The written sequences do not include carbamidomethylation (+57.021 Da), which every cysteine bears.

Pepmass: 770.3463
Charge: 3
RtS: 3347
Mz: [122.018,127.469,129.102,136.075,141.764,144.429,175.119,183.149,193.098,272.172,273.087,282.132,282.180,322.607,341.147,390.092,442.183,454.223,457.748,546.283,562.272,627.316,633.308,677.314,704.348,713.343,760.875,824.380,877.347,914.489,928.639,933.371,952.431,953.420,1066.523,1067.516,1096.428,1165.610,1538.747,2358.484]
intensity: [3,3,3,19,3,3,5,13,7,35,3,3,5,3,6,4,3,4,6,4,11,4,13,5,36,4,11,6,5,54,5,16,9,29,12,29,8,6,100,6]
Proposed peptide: RCEQCAAGYQGNPLAAGGICR
Confidence: fairly confident, 90%
Calculated mass: 2308.0259 Da | Error: -3.8 ppm | Backbone bonds with an ion: 7 of 20 | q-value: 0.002 | Protein match: Terribly reduced optic lobes, isoform BD (trol, A0ACD4DAU3) | Location: 1969-1989 | Taxon: Drosophila melanogaster | Precursor neutral mass: 2308.017 Da | Residues whose order the peaks leave open: R1-G8, Q10-N12, P13-L14, G17-C20
Peak identities: y1 at 175.119; y5 at 562.272; y6 at 633.308; y7 at 704.348; y9 at 914.489; y9^2 at 457.748; b8 at 933.371; b9 at 1096.428; int(PLA) at 282.180; imm. Y at 136.075

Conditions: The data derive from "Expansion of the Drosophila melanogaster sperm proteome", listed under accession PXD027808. The sample was obtained from Drosophila melanogaster. Experimental condition: strain: w1118; material: sperm from seminal vesicles; time: 7 days old; medium: cornmeal medium. Digestion protease: trypsin. The mass spectrometer was Q Exactive.